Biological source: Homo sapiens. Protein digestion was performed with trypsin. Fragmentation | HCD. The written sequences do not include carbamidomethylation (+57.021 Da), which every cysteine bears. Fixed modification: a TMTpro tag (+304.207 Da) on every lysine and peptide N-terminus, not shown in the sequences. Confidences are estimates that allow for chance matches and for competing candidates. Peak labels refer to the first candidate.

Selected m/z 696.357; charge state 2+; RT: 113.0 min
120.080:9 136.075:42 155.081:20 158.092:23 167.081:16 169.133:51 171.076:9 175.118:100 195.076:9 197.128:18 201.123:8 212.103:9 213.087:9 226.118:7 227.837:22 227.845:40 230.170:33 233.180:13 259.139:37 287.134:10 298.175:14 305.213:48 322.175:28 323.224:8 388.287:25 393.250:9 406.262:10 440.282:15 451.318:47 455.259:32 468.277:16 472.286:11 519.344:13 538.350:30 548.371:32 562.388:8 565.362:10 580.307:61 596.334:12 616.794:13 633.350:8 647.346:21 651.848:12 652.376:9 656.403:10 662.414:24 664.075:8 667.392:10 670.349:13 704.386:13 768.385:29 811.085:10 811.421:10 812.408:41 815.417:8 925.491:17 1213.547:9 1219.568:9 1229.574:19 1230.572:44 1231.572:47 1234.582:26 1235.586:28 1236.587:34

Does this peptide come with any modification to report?
No.

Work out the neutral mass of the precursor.
From (m/z − 1.00728) × 2 we get 1390.699 Da.

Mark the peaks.
ion	m/z
y1 +R	175.118
y4 +LYE	580.307
b1 +Y	468.277
b2 +Q	596.334
b4 +TD	812.408
b5 +L	925.491
y1-NH3	158.092
y2-NH3	287.134
a1	440.282
immonium Y	136.075
tag ion	305.213

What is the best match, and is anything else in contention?
YQTDLYER (0.98)

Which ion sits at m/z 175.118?
m/z 175.118 is labelled y1, which refers to the last residue (R), charge 1+.

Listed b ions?
b1, b2, b4 and b5.

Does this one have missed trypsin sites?
No site was missed.